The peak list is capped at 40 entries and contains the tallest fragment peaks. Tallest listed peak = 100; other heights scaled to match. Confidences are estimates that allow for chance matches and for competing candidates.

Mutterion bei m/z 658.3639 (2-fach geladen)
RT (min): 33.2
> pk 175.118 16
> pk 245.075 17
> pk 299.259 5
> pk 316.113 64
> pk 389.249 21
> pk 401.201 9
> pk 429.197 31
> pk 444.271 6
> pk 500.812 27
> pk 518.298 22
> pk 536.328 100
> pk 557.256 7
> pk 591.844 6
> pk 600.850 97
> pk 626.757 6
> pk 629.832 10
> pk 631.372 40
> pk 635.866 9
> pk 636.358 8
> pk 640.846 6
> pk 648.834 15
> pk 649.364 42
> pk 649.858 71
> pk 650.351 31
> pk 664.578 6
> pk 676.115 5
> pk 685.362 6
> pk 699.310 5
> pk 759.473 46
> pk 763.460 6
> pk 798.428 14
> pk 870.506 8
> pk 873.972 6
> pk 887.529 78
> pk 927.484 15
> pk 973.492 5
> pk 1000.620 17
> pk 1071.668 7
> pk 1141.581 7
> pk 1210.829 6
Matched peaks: 175.118 = y1+, 389.249 = y3+, 518.298 = y4+, 631.372 = y5+, 759.473 = y6+, 887.529 = y7+, 444.271 = y7++, 1000.620 = y8+, 500.812 = y8++, 1071.668 = y9+, 536.328 = y9++, 600.850 = y10++, 245.075 = b2+, 316.113 = b3+, 429.197 = b4+, 557.256 = b5+, 685.362 = b6+, 798.428 = b7+, 927.484 = b8+, 870.506 = y7-NH3+, 591.844 = y10-H2O++, 401.201 = a4+, 649.364 = parent-H2O++, 649.858 = parent-NH3++
Shortlist:
1. DEAIQKLETIR [high]
Modified residues: none
Calculated monoisotopic mass: 1314.7143 Da
Neutral mass: 1314.713 Da
Residues whose order the peaks leave open: T9-I10

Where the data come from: The sample: run type: standard. The spectra were recorded with HCD fragmentation. Source: synthetic peptides.